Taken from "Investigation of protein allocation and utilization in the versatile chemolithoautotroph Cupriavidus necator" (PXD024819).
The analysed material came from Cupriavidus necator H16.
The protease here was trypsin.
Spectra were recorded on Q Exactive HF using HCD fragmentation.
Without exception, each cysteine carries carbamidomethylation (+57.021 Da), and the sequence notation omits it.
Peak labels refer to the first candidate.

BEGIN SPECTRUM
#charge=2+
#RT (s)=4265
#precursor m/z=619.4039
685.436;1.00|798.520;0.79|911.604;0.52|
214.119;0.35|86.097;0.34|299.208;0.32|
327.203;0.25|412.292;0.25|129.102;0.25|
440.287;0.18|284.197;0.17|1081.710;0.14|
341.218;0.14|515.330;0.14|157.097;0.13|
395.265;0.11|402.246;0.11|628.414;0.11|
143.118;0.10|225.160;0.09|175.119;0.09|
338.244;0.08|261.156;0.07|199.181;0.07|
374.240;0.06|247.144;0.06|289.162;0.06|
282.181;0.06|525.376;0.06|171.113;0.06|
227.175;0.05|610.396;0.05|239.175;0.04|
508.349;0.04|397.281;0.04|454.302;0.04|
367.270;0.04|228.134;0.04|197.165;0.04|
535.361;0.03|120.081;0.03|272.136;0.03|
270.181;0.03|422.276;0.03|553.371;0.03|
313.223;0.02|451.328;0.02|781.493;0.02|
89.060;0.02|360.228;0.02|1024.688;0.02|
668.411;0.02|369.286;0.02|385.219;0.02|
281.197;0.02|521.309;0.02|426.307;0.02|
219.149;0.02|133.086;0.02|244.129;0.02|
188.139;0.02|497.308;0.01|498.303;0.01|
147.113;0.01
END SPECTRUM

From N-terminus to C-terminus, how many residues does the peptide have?
12 residues long.

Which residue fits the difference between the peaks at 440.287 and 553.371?
Gap of 113.084 observed, consistent with residue mass 113.084 for leucine or isoleucine (L/I).

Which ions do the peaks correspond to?
- 175.119: y1
- 289.162: y2
- 402.246: y3
- 515.330: y4
- 628.414: y5
- 685.436: y6
- 798.520: y7
- 911.604: y8
- 1024.688: y9
- 1081.710: y10
- 157.097: b2
- 214.119: b3
- 327.203: b4
- 440.287: b5
- 553.371: b6
- 610.396: b7
- 272.136: y2-NH3
- 385.219: y3-NH3
- 498.303: y4-NH3
- 668.411: y6-NH3
- 781.493: y7-NH3
- 422.276: b5-H2O
- 535.361: b6-H2O
- 129.102: a2
- 299.208: a4
- 412.292: a5
- 525.376: a6
- 143.118: GL-CO internal
- 171.113: GL internal
- 199.181: LL-CO internal
- 227.175: LL internal
- 228.134: LN internal
- 270.181: VGL internal
- 284.197: GLL internal
- 341.218: LLN internal
- 397.281: GLLI internal
- 454.302: LLLN internal
- 86.097: immonium L/I

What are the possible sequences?
GVGLLIGLLLNR (0.99)

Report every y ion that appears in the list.
y1, y2, y3, y4, y5, y6, y7, y8, y9 and y10.